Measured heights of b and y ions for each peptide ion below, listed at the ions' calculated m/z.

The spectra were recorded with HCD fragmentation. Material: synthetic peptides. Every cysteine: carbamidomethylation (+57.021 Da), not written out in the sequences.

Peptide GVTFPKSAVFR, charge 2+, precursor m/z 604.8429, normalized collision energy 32
157.10: 8.3% (b2)
175.12: 5.5% (y1)
258.14: 28.3% (b3)
322.19: 1.4% (y2)
354.21: 3.3% (y6²⁺)
402.74: 34.0% (y7²⁺)
405.21: 1.1% (b4)
421.26: 1.1% (y3)
476.27: 14.3% (y8²⁺)
492.29: 3.7% (y4)
517.79: 1.1% (b10²⁺)
526.80: 12.2% (y9²⁺)
576.33: 2.4% (y10²⁺)
579.32: 16.8% (y5)
630.36: 2.4% (b6)
707.42: 9.6% (y6)
717.39: 0.4% (b7)
788.43: 1.3% (b8)
804.47: 100.0% (y7)
887.50: 0.8% (b9)
951.54: 12.5% (y8)
1034.57: 0.8% (b10)
1052.59: 11.6% (y9)

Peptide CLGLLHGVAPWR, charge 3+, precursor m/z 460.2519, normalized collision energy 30
175.12: 10.0% (y1)
229.63: 2.7% (y3²⁺)
274.12: 8.0% (b2)
331.14: 10.6% (b3)
347.69: 5.6% (b6²⁺)
361.20: 2.3% (y2)
376.20: 1.9% (b7²⁺)
411.72: 91.2% (y7²⁺)
444.23: 5.4% (b4)
458.25: 29.3% (y3)
468.26: 18.8% (y8²⁺)
524.81: 6.1% (y9²⁺)
529.29: 32.7% (y4)
553.32: 93.8% (y10²⁺)
557.31: 2.1% (b5)
609.86: 18.9% (y11²⁺)
628.36: 17.6% (y5)
685.38: 100.0% (y6)
822.44: 34.4% (y7)
935.52: 2.4% (y8)

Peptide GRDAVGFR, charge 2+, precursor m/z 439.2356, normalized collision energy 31
175.12: 100.0% (y1)
214.13: 19.8% (b2)
322.19: 6.1% (y2)
329.16: 19.7% (b3)
379.21: 45.7% (y3)
410.72: 5.1% (y7²⁺)
478.28: 28.0% (y4)
499.26: 24.3% (b5)
549.31: 61.3% (y5)
556.28: 64.5% (b6)
664.34: 82.8% (y6)
703.35: 37.4% (b7)

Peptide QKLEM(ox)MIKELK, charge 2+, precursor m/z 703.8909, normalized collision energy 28
147.11: 71.3% (y1)
260.20: 100.0% (y2)
370.24: 18.6% (b3)
389.24: 26.3% (y3)
517.33: 25.4% (y4)
630.42: 13.4% (y5)
630.84: 21.5% (b10²⁺)
639.86: 27.6% (y10²⁺)
908.49: 30.5% (y7)
1037.54: 31.5% (y8)
1150.62: 63.3% (y9)

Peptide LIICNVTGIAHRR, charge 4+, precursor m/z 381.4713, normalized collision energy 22
175.12: 2.6% (y1)
227.18: 14.5% (b2)
237.15: 0.6% (y6³⁺)
270.16: 0.8% (y4²⁺)
270.83: 2.5% (y7³⁺)
303.85: 0.6% (y8³⁺)
326.70: 0.9% (y5²⁺)
340.26: 3.9% (b3)
355.21: 39.7% (y6²⁺)
395.21: 0.6% (y10³⁺)
405.74: 100.0% (y7²⁺)
432.90: 2.3% (y11³⁺)
455.27: 6.0% (y8²⁺)
468.28: 0.7% (y3)
500.29: 3.2% (b4)
512.29: 6.5% (y9²⁺)
592.31: 6.0% (y10²⁺)
614.33: 8.7% (b5)
713.40: 1.0% (b6)

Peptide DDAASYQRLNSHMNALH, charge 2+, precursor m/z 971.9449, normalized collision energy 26
156.08: 44.4% (y1)
269.16: 16.3% (y2)
302.10: 3.2% (b3)
340.20: 6.2% (y3)
454.24: 11.7% (y4)
585.28: 6.8% (y5)
679.81: 8.2% (b12²⁺)
722.34: 4.5% (y6)
742.36: 3.2% (y12²⁺)
745.33: 7.9% (b13²⁺)
785.88: 3.8% (y13²⁺)
802.35: 27.4% (b14²⁺)
809.37: 4.7% (y7)
821.40: 2.8% (y14²⁺)
837.87: 100.0% (b15²⁺)
856.92: 39.8% (y15²⁺)
894.41: 86.1% (b16²⁺)
907.39: 3.3% (b8)
914.43: 21.3% (y16²⁺)
923.42: 4.4% (y8)
1020.47: 3.8% (b9)
1036.50: 3.3% (y9)
1134.52: 6.6% (b10)
1221.55: 5.3% (b11)
1358.61: 7.7% (b12)
1489.65: 5.2% (b13)
1674.73: 3.4% (b15)
1787.81: 8.4% (b16)

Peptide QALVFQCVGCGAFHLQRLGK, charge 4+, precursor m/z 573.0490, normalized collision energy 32
147.11: 6.3% (y1)
159.11: 0.8% (y3²⁺)
200.10: 3.7% (b2)
204.13: 3.0% (y2)
313.19: 8.4% (b3)
412.26: 13.5% (b4)
426.26: 4.2% (y7²⁺)
448.57: 1.0% (y12³⁺)
473.32: 2.9% (y4)
499.80: 5.9% (y8²⁺)
559.32: 9.1% (b5)
563.83: 13.0% (y10²⁺)
601.38: 6.3% (y5)
643.84: 10.7% (y11²⁺)
658.33: 1.1% (b17³⁺)
672.35: 100.0% (y12²⁺)
687.38: 7.1% (b6)
714.46: 7.6% (y6)
721.89: 21.4% (y13²⁺)
801.90: 19.5% (y14²⁺)
847.41: 3.1% (b7)
851.52: 8.6% (y7)
998.59: 3.3% (y8)
1126.65: 1.1% (y10)

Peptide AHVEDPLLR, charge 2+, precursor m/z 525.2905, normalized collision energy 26
175.12: 5.6% (y1)
209.10: 100.0% (b2)
308.17: 33.6% (b3)
437.21: 6.0% (b4)
489.77: 39.7% (y8²⁺)
498.34: 72.0% (y4)
552.24: 30.1% (b5)
613.37: 9.8% (y5)
742.41: 46.2% (y6)
762.38: 2.0% (b7)
841.48: 96.8% (y7)
875.46: 1.7% (b8)

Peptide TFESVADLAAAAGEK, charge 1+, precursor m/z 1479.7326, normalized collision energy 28
404.21: 39.6% (y4)
475.25: 51.5% (y5)
546.29: 100.0% (y6)
617.33: 76.8% (y7)
635.30: 43.8% (b6)
730.41: 62.1% (y8)
845.44: 48.0% (y9)
863.41: 55.5% (b8)
916.47: 74.4% (y10)
934.45: 47.3% (b9)
1102.57: 39.9% (y12)

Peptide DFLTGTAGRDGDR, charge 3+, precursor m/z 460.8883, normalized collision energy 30
175.12: 30.2% (y1)
263.10: 24.2% (b2)
347.17: 11.2% (y3)
373.68: 2.7% (y7²⁺)
376.19: 2.4% (b3)
424.20: 4.5% (y8²⁺)
452.72: 33.2% (y9²⁺)
462.19: 2.9% (y4)
503.24: 100.0% (y10²⁺)
559.78: 83.2% (y11²⁺)
633.32: 4.0% (y12²⁺)

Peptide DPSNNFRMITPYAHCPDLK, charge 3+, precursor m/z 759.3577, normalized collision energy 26
147.11: 17.1% (y1)
213.09: 6.7% (b2)
260.20: 100.0% (y2)
300.12: 3.6% (b3)
385.19: 7.3% (y6²⁺)
416.19: 3.7% (b7²⁺)
420.71: 3.5% (y7²⁺)
472.28: 11.7% (y4)
481.71: 16.1% (b8²⁺)
538.25: 14.6% (b9²⁺)
550.76: 78.2% (y9²⁺)
588.78: 49.0% (b10²⁺)
601.29: 24.3% (y10²⁺)
632.31: 16.3% (y5)
657.83: 2.6% (y11²⁺)
754.35: 25.5% (b13²⁺)
769.37: 24.5% (y6)
822.88: 8.9% (b14²⁺)
840.40: 15.0% (y7)
874.93: 6.9% (y14²⁺)
902.90: 15.0% (b15²⁺)
931.96: 3.3% (y15²⁺)
951.42: 31.1% (b16²⁺)
962.41: 9.3% (b8)
988.98: 8.7% (y16²⁺)
1003.47: 8.3% (y8)
1008.94: 92.8% (b17²⁺)
1032.49: 18.1% (y17²⁺)
1065.48: 12.5% (b18²⁺)
1075.50: 15.3% (b9)
1100.52: 56.6% (y9)
1176.55: 35.8% (b10)
1201.57: 13.6% (y10)
1436.66: 2.4% (b12)

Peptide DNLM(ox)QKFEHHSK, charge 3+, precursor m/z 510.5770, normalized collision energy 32
147.11: 16.6% (y1)
186.11: 1.3% (y3²⁺)
230.08: 99.2% (b2)
234.14: 42.2% (y2)
254.63: 12.9% (y4²⁺)
319.16: 2.2% (y5²⁺)
343.16: 14.3% (b3)
371.20: 46.8% (y3)
392.69: 13.9% (y6²⁺)
447.21: 3.0% (b7²⁺)
456.74: 15.4% (y7²⁺)
490.20: 5.4% (b4)
508.26: 38.9% (y4)
520.77: 16.8% (y8²⁺)
580.26: 2.7% (b9²⁺)
594.28: 95.1% (y9²⁺)
637.31: 29.4% (y5)
648.79: 5.2% (b10²⁺)
650.83: 100.0% (y10²⁺)
692.31: 7.9% (b11²⁺)
707.85: 9.7% (y11²⁺)
746.35: 1.8% (b6)
784.37: 44.2% (y6)
893.42: 1.5% (b7)
912.47: 17.5% (y7)
1040.53: 9.3% (y8)
1159.52: 3.2% (b9)

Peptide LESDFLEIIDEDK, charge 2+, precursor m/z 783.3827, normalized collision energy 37
147.11: 14.9% (y1)
243.13: 100.0% (b2)
262.14: 35.9% (y2)
330.17: 7.8% (b3)
391.18: 22.1% (y3)
445.19: 13.2% (b4)
506.21: 65.2% (y4)
592.26: 36.0% (b5)
619.29: 54.4% (y5)
705.35: 10.4% (b6)
732.38: 35.2% (y6)
834.39: 1.8% (b7)
861.42: 30.9% (y7)
974.50: 23.9% (y8)
1121.57: 9.5% (y9)
1236.60: 3.8% (y10)
1323.63: 12.3% (y11)
1452.67: 2.1% (y12)

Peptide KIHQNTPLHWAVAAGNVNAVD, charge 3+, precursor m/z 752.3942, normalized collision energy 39
134.04: 19.2% (y1)
233.11: 39.7% (y2)
379.25: 13.7% (b3)
535.30: 53.3% (b9²⁺)
628.34: 59.6% (b10²⁺)
663.86: 100.0% (b11²⁺)
713.39: 61.6% (b12²⁺)
722.39: 14.9% (b6)
748.91: 56.1% (b13²⁺)
784.43: 26.3% (b14²⁺)
812.94: 21.9% (b15²⁺)
869.96: 29.3% (b16²⁺)
932.53: 20.9% (b8)
1069.59: 17.3% (b9)